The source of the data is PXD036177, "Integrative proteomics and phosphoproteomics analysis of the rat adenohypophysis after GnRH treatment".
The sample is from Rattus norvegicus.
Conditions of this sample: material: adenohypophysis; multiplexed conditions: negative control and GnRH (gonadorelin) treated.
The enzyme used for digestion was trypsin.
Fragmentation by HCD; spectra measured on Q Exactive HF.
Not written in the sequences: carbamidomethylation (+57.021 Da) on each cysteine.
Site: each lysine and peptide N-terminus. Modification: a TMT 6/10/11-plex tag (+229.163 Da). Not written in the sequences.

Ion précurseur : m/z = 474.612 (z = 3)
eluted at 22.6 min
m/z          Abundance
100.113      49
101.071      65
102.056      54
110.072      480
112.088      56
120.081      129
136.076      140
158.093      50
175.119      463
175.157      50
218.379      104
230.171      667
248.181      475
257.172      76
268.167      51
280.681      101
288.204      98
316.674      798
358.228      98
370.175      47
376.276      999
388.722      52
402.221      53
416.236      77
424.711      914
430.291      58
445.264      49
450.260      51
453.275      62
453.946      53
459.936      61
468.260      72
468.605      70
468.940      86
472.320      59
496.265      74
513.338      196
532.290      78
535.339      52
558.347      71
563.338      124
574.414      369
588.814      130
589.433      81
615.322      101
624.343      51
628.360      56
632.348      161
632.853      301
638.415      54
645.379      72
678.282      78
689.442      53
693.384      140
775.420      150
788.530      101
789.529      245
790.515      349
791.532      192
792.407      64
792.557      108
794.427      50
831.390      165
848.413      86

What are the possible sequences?
RMDTDVVK (probable)

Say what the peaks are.
376.276 [y1], 574.414 [y3], 689.442 [y4], 316.674 [b3^2+], 848.413 [b5], 424.711 [b5^2+], 831.390 [b5-NH3], 468.605 [parent-H2O^3+], 468.940 [parent-NH3^3+], 112.088 [immonium R-NH3], 230.171 [whole tag]

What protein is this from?
Ubiquitin-conjugating enzyme E2 H (Ube2h, M0R4P9), residues 10 to 17.